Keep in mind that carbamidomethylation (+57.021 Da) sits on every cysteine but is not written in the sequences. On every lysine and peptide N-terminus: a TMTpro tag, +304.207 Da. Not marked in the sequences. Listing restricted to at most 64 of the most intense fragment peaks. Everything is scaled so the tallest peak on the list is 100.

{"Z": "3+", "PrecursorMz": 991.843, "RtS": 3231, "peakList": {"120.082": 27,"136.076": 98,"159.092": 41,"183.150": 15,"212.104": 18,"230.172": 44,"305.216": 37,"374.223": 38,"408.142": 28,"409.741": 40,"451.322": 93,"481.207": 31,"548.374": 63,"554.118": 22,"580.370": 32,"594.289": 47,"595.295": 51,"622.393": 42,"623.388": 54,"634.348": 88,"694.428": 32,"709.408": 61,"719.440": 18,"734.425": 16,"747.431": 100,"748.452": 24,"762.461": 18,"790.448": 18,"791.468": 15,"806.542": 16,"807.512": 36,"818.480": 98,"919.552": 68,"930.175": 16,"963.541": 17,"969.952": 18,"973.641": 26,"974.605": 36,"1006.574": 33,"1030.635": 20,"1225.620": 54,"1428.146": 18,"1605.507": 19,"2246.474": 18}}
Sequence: TNNIAYEDVVGGEDWSPIEEK (confidence 90%)
PTMs: only the fixed ones | Elemental formula: C119[13C]14H203N27[15N]4O45 | Matched intensity: 51% | Backbone bonds with an ion: 9 of 20 | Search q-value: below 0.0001 | From protein: Secretogranin-2 (Scg2, Q03517) | Measured neutral mass: 2972.507 Da
Explained peaks:
747.431  b4
136.076  immonium Y
818.480  b5
451.322  y1
634.348  b3
919.552  y5
709.408  y3
1225.620  b8
159.092  immonium W
305.216  cleaved tag
1006.574  y6
580.370  y2
408.142  internal YED
719.440  a4
963.541  b6-H2O

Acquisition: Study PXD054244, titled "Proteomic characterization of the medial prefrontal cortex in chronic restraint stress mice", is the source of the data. Sample from Mus musculus. Sample conditions: material: medial prefrontal cortex. Cleaved with trypsin. MS instrument: Orbitrap Fusion Lumos.